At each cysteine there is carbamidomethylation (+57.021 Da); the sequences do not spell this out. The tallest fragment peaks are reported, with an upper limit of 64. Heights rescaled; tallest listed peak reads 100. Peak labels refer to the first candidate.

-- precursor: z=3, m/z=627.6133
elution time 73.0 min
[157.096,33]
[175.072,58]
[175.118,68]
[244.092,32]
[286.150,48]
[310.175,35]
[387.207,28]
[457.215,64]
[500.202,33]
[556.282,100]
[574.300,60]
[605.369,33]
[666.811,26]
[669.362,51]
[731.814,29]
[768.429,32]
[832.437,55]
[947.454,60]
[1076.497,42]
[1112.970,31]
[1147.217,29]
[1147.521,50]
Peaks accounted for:
mz,ion
310.175,y2
457.215,y3
556.282,y4
669.362,y5
832.437,y6
947.454,y7
1076.497,y8
1147.521,y9
175.072,b2
605.369,y5-CH4SO
768.429,y6-CH4SO
244.092,b3-H2O
500.202,int PSAED
Proposed peptide: SSSSSNPSAEDYLVM[+15.9949]YK
Chance of being right: 0.99
Calculated monoisotopic mass: 1879.8146 Da
Mass error: +1.9 ppm
Backbone bonds with an ion: 9 of 16
Precursor neutral mass: 1879.818 Da
Stretches of unproven order: S3-S8, Y16-K17

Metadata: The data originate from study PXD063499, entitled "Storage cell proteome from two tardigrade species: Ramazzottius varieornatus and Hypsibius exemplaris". Organisms in this study: Ramazzottius varieornatus and Hypsibius exemplaris. Protein cleavage by trypsin. The spectra come from Orbitrap Exploris 480, and fragmentation was by HCD.